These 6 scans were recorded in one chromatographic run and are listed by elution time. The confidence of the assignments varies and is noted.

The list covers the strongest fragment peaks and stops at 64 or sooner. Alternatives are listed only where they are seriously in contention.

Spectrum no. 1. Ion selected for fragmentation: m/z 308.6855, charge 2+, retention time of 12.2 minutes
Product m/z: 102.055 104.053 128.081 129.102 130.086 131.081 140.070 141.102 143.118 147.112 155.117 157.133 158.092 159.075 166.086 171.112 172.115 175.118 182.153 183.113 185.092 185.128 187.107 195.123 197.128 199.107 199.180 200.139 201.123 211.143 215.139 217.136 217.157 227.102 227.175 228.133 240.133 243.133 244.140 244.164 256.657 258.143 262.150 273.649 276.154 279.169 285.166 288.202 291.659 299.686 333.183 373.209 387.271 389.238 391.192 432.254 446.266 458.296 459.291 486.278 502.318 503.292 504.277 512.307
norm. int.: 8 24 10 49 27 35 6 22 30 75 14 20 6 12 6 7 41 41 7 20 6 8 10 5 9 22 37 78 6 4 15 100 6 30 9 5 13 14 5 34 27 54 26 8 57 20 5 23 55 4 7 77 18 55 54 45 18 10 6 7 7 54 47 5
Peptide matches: unidentified

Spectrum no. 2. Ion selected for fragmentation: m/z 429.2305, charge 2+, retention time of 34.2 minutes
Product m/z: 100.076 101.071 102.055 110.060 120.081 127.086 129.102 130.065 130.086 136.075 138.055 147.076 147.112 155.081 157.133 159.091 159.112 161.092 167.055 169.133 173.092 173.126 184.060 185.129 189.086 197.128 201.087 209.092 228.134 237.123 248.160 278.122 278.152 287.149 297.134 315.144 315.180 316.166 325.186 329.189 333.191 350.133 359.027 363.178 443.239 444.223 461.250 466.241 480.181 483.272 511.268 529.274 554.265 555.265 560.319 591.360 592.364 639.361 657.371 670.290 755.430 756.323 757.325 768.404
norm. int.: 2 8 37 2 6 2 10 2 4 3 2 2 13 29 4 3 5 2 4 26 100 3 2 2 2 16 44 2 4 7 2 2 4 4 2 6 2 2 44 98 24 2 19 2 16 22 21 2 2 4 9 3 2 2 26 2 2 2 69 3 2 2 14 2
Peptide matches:
- AEPVQWK (0.95)
Fragment matches:
101.071	imm. Q
102.055	imm. E
129.102	y1-H2O+
130.086	y1-NH3+
147.112	y1+
159.091	imm. W
169.133	internal-PV-CO
173.092	a2+
197.128	internal-PV
201.087	b2+
228.134	internal-VQ
287.149	internal-QW-CO
315.144	internal-QW
315.180	y2-H2O+
316.166	y2-NH3+
325.186	internal-PVQ
329.189	y5++
333.191	y2+
443.239	y3-H2O+
444.223	y3-NH3+
461.250	y3+
511.268	internal-PVQW
560.319	y4+
657.371	y5+
768.404	y6-H2O+

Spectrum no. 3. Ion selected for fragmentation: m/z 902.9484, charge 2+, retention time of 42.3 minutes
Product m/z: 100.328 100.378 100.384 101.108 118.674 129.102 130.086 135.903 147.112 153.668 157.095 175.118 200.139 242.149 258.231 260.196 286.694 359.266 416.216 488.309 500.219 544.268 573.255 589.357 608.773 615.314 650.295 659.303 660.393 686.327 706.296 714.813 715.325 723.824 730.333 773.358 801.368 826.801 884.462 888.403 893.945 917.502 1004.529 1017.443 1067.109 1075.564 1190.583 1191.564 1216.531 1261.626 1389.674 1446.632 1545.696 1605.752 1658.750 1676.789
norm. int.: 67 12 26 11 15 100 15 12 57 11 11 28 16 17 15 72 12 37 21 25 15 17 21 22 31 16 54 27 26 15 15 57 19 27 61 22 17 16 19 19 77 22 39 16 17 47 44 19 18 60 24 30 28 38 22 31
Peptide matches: none found

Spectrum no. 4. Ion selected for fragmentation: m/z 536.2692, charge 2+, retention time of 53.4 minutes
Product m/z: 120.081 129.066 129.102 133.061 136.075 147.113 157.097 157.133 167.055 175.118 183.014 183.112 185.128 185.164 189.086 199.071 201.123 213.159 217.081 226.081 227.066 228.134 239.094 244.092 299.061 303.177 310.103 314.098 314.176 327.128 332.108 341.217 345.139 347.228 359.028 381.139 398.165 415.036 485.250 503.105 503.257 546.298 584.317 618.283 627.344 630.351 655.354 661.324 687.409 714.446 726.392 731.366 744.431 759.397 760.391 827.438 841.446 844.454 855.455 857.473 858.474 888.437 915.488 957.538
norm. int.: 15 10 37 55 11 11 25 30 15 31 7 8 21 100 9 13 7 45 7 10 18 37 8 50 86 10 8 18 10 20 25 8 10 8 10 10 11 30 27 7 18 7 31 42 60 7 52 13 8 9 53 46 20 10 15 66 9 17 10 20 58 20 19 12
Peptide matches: none found
Seems to contain ions of: GVALLDAEQR (2+, m/z 536.29): b2+ 157.097, y1+ 175.118, b3+ 228.134, y2+ 303.177, b4+ 341.217, y4+ 503.257, y5+ 618.283, y6+ 731.366, y7+ 844.454, y8+ 915.488

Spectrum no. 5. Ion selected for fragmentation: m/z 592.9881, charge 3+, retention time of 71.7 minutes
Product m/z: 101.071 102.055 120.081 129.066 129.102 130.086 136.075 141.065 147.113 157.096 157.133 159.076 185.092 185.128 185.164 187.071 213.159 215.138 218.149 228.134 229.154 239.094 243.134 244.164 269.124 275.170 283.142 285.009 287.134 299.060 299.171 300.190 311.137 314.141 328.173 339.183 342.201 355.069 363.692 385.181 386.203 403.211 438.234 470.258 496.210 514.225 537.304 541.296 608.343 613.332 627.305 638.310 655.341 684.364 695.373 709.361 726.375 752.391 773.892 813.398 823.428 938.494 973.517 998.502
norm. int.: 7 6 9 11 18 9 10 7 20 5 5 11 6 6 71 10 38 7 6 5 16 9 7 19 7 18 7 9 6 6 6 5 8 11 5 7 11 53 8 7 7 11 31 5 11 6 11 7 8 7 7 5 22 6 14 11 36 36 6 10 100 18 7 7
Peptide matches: unassigned

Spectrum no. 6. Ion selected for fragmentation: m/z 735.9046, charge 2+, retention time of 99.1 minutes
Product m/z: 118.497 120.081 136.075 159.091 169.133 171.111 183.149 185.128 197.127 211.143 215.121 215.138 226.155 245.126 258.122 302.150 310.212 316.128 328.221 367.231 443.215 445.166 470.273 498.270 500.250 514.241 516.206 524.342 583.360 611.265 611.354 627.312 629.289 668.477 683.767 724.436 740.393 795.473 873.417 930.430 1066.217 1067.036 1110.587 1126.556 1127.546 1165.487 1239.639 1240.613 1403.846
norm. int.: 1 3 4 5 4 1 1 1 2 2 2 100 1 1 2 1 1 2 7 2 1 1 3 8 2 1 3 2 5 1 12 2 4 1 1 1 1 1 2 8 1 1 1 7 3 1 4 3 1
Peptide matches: unassigned

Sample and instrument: The sample originates from Marchantia polymorpha. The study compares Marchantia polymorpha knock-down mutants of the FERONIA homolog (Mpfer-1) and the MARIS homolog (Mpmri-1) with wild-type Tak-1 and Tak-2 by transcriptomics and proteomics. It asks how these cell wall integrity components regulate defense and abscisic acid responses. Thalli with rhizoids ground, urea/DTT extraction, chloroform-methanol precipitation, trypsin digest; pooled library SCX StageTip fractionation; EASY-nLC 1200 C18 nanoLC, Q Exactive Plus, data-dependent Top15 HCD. Sample details: run type: fraction series; material: thallus with rhizoids; pooled conditions: Tak-1, Tak-2, Mpfer-1, Mpmri-1; extract: strong cation exchange fractionation; fraction: SCX fraction 5. Digestion protease: trypsin. Tandem mass spectra were obtained on Q Exactive Plus by means of HCD fragmentation.